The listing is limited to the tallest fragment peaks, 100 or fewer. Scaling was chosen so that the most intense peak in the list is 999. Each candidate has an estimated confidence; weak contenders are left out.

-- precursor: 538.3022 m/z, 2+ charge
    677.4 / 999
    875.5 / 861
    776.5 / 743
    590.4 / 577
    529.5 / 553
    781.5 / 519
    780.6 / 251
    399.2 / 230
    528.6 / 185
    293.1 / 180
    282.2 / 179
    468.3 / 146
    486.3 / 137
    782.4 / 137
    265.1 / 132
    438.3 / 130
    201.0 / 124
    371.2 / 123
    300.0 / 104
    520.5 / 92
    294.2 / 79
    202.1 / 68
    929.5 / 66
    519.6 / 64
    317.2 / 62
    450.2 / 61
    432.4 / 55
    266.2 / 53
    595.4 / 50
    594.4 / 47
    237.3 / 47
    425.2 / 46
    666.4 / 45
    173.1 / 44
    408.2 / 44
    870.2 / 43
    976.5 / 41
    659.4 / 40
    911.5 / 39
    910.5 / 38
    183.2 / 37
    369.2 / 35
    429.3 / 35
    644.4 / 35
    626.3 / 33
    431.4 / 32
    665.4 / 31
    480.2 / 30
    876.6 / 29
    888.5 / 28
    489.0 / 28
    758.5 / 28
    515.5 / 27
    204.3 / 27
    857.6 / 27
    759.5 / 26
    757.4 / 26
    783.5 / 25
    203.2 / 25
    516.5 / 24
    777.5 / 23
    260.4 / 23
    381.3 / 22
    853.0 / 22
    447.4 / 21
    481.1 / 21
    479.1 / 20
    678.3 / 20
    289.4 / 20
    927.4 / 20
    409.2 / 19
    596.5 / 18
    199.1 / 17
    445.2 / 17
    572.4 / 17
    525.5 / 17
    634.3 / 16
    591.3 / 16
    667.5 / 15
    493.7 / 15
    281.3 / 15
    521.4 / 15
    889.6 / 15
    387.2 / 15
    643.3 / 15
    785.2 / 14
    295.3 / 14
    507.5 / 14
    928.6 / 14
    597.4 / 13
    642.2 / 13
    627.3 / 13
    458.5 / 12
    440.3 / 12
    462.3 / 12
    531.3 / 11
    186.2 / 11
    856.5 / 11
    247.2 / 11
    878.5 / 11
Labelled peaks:
ion	m/z
y2 +LK	260.4
y3 +G	317.2
y4 +D	432.4
y6 +GT	590.4
y7 +S	677.4
y8 +V	776.5
y9 +V	875.5
y9^2	438.3
y10 +T	976.5
b2 +VT	201.0
b3 +V	300.0
b4 +V	399.2
b5 +S	486.3
b7 +GT	644.4
b10 +DGL	929.5
y7-18	659.4
b2-18	183.2
b3-18	282.2
b4-18	381.3
b5-18	468.3
b7-18	626.3
b10-18	911.5
a2	173.1
a4	371.2
precursor-18^2	529.5
y6 13C	591.3
b7-18 13C	627.3
y7 13C	678.3
y8 13C	777.5
y9 13C	876.6
Peptide: VTVVSGTDGLK
Confidence in the match: 99%
Also possible: -
Modified residues: none | Precursor mass error: -2.1 ppm | Intensity explained: 64% | Cleavages seen: 9 of 10 | Order taken from the database: G6-T7

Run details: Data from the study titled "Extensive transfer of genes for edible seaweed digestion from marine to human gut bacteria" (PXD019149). The sample is from Bacteroides thetaiotaomicron. Recorded for this sample: strain: 3731. The digestion used trypsin. The instrument in this experiment was LTQ Orbitrap Classic; ions were fragmented by CID. Expect fragment mass errors of up to 0.5 m/z.